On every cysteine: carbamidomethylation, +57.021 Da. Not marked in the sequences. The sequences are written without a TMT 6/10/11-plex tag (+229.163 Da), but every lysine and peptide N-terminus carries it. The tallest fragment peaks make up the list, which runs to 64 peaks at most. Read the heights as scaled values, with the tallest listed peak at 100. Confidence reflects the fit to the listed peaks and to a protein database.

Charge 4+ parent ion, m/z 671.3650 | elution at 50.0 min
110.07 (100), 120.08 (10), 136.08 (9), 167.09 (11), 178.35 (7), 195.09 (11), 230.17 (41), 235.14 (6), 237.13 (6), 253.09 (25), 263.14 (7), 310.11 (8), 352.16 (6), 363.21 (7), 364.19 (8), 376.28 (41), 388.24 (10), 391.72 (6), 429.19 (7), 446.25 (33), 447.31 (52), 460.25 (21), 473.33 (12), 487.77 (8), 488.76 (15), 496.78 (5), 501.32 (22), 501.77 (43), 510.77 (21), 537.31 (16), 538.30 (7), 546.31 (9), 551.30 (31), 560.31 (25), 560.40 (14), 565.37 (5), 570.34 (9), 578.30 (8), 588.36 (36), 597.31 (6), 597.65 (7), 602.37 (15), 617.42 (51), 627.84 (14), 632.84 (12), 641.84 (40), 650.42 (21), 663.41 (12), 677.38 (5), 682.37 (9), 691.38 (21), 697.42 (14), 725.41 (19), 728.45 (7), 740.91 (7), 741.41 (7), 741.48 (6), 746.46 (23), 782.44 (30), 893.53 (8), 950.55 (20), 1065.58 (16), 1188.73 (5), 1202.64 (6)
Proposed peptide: TGISHGHTVYVVHDGFEGLAK
ID confidence: 0.99
Formula: C116[13C]8H190N30[15N]2O34; Theoretical neutral mass: 2681.4331 Da; Error: -0.8 ppm; Intensity explained: 83%; Cleavages seen: 19 of 20; Source protein: ATP-dependent 6-phosphofructokinase, liver type (PFKL, P17858); Taxon: Homo sapiens; Precursor neutral mass: 2681.431 Da
Peak annotations:
  110.07 immonium H
  120.08 immonium F
  136.08 immonium Y
  167.09 int HG-CO
  195.09 int HG
  230.17 cleaved tag
  235.14 int VY-CO
  237.13 int VH
  253.09 int HD
  263.14 int VY
  310.11 int HDG
  352.16 int VHD
  363.21 b5++
  364.19 int TVY
  376.28 y1
  388.24 b2
  391.72 b6++
  447.31 y2
  460.25 b7++
  473.33 a3
  501.32 b3
  501.77 b8-H2O++
  510.77 b8++
  551.30 b9-H2O++
  560.31 b9++
  560.40 y3
  570.34 b4-H2O
  578.30 b14+++
  588.36 b4
  597.31 b15+++
  597.65 b15+++ iso1
  617.42 y4
  632.84 b10-H2O++
  641.84 b10++
  682.37 b11-H2O++
  691.38 b11++
  697.42 a5
  725.41 b5
  728.45 y5-H2O
  740.91 b12++
  741.41 b12++ iso1
  746.46 y5
  782.44 b6
  893.53 y6
  950.55 y7
  1065.58 y8
  1202.64 y9

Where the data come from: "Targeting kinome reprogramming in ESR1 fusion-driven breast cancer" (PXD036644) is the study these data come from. The study covers Homo sapiens and Mus musculus. Experimental condition: material: patient-derived xenograft tumor; clinical group: ER-positive breast cancer; fraction: 05. The protease used was trypsin. Mass spectrometer: LTQ Orbitrap. Fragmentation method: HCD.